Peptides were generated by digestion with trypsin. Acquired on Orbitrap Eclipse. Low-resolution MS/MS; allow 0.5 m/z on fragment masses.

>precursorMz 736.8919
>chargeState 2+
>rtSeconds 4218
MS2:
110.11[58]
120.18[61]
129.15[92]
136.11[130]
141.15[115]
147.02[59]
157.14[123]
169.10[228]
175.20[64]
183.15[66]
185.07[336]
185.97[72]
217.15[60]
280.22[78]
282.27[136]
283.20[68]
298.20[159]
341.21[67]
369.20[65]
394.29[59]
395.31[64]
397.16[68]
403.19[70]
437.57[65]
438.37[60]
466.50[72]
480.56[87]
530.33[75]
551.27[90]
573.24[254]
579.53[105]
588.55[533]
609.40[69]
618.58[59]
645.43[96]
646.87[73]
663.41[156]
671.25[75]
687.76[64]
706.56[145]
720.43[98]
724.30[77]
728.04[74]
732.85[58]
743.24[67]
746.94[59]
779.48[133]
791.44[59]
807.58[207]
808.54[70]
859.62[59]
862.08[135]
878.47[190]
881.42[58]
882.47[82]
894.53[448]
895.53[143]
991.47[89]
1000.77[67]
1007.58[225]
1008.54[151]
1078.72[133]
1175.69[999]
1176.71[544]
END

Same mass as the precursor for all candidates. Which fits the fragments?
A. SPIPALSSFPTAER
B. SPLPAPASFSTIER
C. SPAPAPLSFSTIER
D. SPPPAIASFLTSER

Answer: A, SPIPALSSFPTAER. Counting the matched b and y ions gives 14 for A, 9 for B, 3 for C and 3 for D.

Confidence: 0.99
Assigned peaks: F immonium 120.18; a(2) or y(1)-H2O 157.14; y(1) 175.20; b(2) 185.07; b(3)-H2O 280.22; b(3) 298.20; b(4) 395.31; b(5) 466.50; a(6) 551.27; y(5) 573.24; b(6) 579.53; y(11)++ 588.55; y(6) 720.43; precursor-H2O++ 728.04; y(7) 807.58; y(7) 13C 808.54; b(9)-H2O 882.47; y(8) 894.53; y(8) 13C 895.53; y(9) 1007.58; y(9) 13C 1008.54; y(10) 1078.72; y(11) 1175.69; y(11) 13C 1176.71